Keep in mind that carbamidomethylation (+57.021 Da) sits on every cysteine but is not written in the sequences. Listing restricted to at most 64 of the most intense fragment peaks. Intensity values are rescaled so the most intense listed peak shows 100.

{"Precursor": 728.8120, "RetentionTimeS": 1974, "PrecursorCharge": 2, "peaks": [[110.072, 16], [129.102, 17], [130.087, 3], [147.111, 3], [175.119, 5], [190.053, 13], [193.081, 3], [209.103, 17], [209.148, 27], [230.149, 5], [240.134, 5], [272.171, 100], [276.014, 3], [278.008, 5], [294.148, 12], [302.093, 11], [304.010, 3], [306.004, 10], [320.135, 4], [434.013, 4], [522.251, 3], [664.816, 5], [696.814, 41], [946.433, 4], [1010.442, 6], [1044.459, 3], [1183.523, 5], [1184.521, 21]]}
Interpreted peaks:
ion	m/z
y1	147.111
y2	294.148
y4	522.251
y8	1010.442
b1	190.053
y1-H2O	129.102
y1-NH3	130.087
y2-CH4SO	230.149
y8-CH4SO	946.433
precursor-CH4SO²⁺	696.814
Assignment: (+42.01)-M(+15.99)EKTEEEVEM(+15.99)K [90%]
PTMs: acetylation on the N-terminus, oxidation on M1 and oxidation on M10
Formula: C58H97N13O26S2
Monoisotopic mass: 1455.6109 Da
Mass error: -1.0 ppm
Intensity explained: 30%
Cleavages seen: 5 of 10
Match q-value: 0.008
Order taken from the database: E2-K3, T4-E7, V8-E9

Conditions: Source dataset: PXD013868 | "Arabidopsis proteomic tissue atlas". Sample origin: Arabidopsis thaliana. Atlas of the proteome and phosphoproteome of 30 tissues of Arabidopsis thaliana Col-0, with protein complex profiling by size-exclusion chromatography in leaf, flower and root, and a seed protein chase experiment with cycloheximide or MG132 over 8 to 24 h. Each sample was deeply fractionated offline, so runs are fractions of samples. Experimental condition: strain: Columbia-0; genotype: wild type. The peptides come from proteins digested with trypsin. Mass spectrometer: Q Exactive HF. Fragmentation method: HCD.